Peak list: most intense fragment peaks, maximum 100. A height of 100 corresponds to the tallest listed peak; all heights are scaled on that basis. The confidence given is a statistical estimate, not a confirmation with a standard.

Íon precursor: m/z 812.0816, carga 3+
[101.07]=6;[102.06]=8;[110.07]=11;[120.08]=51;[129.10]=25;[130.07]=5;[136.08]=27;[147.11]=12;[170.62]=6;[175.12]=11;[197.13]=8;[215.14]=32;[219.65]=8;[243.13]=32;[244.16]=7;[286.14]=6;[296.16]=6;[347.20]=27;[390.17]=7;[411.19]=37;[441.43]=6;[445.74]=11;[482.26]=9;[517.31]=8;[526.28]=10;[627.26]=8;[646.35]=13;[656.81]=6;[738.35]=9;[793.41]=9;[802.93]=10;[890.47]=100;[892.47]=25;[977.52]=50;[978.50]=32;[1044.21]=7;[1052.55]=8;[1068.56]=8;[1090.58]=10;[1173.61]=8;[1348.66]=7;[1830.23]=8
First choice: ELADVLDAQIEM[+15.9949]LSPFEAVATR [0.90]
PTMs: oxidation on M12
Calculated mass: 2433.2097 Da
Precursor error: +5.4 ppm
Matched intensity: 54%
Protein match: HAUS augmin-like complex subunit 8 (HAUS8, Q9BT25)
Location: 207-228
Taxon: Homo sapiens
Order taken from the database: E1-L2, A3-I10, E11-M12, L13-S14, P15-F16, A18-V19, A20-T21
Peaks accounted for:
101.07	immonium Q
102.06	a1+
120.08	immonium F
175.12	y1+
215.14	a2+
243.13	b2+
286.14	int. ADV
347.20	y3+
390.17	int. IEM[+15.9949]
411.19	b4-H2O+
445.74	y8++
517.31	y5+
646.35	y6+
890.47	y8+
1068.56	b10+
1090.58	y10+
1348.66	y12-H2O+

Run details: Taxonomy: Homo sapiens. Sample conditions: strain: primary erythroid progenitor (CFU-E) cells; material: whole cell lysate; clinical group: healthy donor; treatment: unstimulated, growth factor deprived; method: label-free LC-MS/MS, Q Exactive. The protease used was trypsin. Frag. method: HCD.